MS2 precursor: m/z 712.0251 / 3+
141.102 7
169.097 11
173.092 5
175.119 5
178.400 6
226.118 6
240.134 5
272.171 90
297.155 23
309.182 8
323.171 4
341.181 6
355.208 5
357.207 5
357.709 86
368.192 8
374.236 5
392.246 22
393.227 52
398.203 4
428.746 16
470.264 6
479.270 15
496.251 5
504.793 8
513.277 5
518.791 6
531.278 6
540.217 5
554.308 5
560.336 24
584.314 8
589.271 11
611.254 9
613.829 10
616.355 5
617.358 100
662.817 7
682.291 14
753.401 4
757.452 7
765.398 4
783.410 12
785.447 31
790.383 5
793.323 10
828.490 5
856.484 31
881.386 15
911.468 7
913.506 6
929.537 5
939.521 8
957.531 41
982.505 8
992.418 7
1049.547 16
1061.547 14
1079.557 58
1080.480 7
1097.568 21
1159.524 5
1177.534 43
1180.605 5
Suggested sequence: [TMTpro]-SPAGPAATPAQAQAAST[Phospho]PR [95%]
Mods: a TMTpro tag on the N-terminus and phosphorylation on T17; Elemental formula: C81[13C]7H146N25[15N]2O32P; Backbone bonds with an ion: 13 of 18; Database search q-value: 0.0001; Source protein: Treacle protein (TCOF1, Q13428); Species: Homo sapiens; Residues the ladder does not order: P2-A3, P5-A6, A10-Q11, A12-Q13, S16-T17
Peak labels:
141.10 PA-CO internal
169.10 PA internal
173.09 AT internal
175.12 y1
226.12 PAG internal
240.13 PAA internal
272.17 y2
297.16 PAQ internal
323.17 PAGP internal
341.18 PAAT internal
355.21 y3-H3PO4
368.19 PAQA internal
392.25 b1
398.20 TPAQ internal
496.25 PAQAQ internal
513.28 y5-H3PO4
540.22 y4
560.34 b3
584.31 y6-H3PO4
589.27 y11++
611.25 y5
617.36 b4
682.29 y6
757.45 a6
783.41 y8-H3PO4
785.45 b6
793.32 y7-NH3
828.49 a7
856.48 b7
881.39 y8
911.47 y9-H3PO4
929.54 a8
939.52 b8-H2O
957.53 b8
982.51 y10-H3PO4
992.42 y9-NH3
1079.56 y11-H3PO4
1080.48 y10
1159.52 y11-H2O
1177.53 y11
1180.61 y12-H3PO4

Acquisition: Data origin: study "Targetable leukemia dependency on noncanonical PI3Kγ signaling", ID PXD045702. This one is from Homo sapiens. The sample: extract: phosphopeptide enrichment (Fe-NTA). The digestion used trypsin. Which instrument and fragmentation? Orbitrap Fusion Lumos and HCD.